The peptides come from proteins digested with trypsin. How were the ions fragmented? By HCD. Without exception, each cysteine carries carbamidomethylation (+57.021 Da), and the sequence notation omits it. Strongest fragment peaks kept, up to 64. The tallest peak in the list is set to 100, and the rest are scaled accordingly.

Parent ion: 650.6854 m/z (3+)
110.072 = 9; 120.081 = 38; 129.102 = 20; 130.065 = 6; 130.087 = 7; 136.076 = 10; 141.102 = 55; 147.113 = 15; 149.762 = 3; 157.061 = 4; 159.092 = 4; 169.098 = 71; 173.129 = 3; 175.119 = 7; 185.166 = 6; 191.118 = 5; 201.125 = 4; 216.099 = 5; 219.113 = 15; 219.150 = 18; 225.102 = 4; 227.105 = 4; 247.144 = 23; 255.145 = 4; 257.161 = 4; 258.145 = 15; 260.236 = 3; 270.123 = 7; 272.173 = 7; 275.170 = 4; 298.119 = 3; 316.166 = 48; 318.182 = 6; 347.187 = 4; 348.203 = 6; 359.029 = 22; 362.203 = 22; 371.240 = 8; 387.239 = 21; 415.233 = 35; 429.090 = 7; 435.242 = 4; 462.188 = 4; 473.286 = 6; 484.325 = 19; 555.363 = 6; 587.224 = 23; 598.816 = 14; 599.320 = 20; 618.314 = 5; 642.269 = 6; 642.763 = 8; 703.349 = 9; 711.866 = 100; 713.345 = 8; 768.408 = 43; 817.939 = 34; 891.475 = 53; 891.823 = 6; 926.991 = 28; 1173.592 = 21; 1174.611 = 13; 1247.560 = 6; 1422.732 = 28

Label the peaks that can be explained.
{"147.113": "y1", "275.170": "y2", "362.203": "y3", "713.345": "y6", "598.816": "y10^2+", "1422.732": "y12", "711.866": "y12^2+", "768.408": "y13^2+", "817.939": "y14^2+", "891.475": "y15^2+", "926.991": "y16^2+", "169.098": "b2", "316.166": "b3", "415.233": "b4", "129.102": "y1-H2O", "130.087": "y1-NH3", "257.161": "y2-H2O", "258.145": "y2-NH3", "703.349": "y12-NH3^2+", "141.102": "a2", "387.239": "a4", "191.118": "internal AF-CO", "216.099": "internal SQ", "219.113": "internal AF", "219.150": "internal FV-CO", "227.105": "internal PE", "247.144": "internal FV", "318.182": "internal AFV", "120.081": "F immonium", "136.076": "Y immonium", "599.320": "y10^2+ iso1"}

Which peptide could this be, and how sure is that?
- PAFVIPEVRLDSTYSQK (0.99)